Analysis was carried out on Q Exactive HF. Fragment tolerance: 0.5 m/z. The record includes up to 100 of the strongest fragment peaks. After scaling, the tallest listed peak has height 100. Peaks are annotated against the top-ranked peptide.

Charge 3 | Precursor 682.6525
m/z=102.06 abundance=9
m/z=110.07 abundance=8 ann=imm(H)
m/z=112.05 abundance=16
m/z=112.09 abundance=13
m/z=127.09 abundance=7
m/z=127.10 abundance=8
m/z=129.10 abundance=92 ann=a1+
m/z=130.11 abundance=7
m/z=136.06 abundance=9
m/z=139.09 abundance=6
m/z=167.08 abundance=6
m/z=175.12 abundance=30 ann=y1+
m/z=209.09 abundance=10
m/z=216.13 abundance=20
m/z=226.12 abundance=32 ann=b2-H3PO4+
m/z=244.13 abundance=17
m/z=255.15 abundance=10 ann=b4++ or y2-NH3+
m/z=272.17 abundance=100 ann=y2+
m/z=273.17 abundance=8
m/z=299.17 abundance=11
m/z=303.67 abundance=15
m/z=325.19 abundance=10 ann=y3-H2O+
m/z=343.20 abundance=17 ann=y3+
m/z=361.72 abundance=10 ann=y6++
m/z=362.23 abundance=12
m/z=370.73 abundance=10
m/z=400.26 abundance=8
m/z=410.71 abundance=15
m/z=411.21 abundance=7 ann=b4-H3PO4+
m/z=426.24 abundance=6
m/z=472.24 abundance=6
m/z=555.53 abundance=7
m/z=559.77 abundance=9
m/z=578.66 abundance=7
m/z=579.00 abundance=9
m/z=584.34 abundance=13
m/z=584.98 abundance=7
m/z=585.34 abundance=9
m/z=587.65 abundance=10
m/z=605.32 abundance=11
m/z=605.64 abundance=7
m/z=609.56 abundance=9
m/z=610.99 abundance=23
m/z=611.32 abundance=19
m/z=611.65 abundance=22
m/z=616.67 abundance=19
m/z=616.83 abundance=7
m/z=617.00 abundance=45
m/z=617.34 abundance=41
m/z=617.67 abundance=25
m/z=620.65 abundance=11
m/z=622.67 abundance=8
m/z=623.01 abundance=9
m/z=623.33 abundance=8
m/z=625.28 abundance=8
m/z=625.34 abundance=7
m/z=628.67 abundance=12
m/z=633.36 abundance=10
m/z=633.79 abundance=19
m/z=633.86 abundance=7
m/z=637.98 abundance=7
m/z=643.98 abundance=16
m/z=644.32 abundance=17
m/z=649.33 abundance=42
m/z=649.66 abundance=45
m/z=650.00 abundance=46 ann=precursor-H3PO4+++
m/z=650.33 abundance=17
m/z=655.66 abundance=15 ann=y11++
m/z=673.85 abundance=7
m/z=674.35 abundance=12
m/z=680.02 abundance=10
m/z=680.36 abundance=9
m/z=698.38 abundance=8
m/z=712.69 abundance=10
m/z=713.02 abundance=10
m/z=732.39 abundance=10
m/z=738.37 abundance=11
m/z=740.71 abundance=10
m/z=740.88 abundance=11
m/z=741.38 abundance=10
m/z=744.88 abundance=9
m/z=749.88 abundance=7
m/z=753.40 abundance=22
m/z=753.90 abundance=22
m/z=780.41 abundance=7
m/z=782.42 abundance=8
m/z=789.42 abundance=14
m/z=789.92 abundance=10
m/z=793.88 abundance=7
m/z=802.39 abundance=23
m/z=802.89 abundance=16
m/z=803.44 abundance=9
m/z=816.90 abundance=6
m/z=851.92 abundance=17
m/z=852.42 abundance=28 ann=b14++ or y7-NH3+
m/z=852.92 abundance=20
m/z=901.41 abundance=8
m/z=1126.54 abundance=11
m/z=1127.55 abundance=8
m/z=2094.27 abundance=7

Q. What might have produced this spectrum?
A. RS[Phospho]GQVEGVRQM[Oxidation]HQNAPR
Conf.: 99%